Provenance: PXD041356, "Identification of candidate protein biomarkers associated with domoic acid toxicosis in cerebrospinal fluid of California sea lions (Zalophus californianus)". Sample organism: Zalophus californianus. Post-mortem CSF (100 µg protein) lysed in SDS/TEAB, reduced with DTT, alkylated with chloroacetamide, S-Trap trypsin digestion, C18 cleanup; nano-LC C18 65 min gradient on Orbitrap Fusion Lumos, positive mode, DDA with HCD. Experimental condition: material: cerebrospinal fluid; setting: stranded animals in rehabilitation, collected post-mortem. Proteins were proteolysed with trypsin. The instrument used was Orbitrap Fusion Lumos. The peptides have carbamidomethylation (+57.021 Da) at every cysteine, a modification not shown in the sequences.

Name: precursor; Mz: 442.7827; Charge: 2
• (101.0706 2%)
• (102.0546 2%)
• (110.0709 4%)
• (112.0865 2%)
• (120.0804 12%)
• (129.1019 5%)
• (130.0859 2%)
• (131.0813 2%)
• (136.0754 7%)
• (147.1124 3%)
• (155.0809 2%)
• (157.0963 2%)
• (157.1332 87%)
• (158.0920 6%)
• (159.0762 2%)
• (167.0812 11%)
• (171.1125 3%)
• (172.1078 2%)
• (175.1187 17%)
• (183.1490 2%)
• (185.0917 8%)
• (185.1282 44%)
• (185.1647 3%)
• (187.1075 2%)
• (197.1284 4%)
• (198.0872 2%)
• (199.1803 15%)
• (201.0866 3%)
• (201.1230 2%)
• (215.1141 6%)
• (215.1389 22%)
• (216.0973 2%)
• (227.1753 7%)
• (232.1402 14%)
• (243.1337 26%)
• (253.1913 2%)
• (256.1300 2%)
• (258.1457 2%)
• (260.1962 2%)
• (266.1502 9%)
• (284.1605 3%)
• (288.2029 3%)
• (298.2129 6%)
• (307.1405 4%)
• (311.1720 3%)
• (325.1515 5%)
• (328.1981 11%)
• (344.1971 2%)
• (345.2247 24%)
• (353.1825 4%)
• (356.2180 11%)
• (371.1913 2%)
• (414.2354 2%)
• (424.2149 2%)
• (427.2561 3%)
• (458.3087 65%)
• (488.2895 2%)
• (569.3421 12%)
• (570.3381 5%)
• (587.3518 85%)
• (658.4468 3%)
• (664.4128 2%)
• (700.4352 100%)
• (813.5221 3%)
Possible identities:
#1 ALLEILGR (99%)
Mods: none; Error: +2.0 ppm; Backbone bonds with an ion: 7 of 7; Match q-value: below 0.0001; Observed mass: 883.551 Da; Stretches of unproven order: none
Fragment assignments: 700.4352 is y6, 157.1332 is a2, 587.3518 is y5, 458.3087 is y4, 185.1282 is b2, 243.1337 is internal LE, 345.2247 is y3, 215.1389 is internal LE-CO, 175.1187 is y1, 199.1803 is internal LL-CO, 232.1402 is y2, 569.3421 is y5-H2O, 328.1981 is y3-NH3, 356.2180 is internal LLE, 227.1753 is internal LL, 158.0920 is y1-NH3, 215.1141 is y2-NH3, 298.2129 is b3, 427.2561 is b4, 813.5221 is y7, 171.1125 is internal LG, 102.0546 is Imm-E, 112.0865 is Imm-R-NH3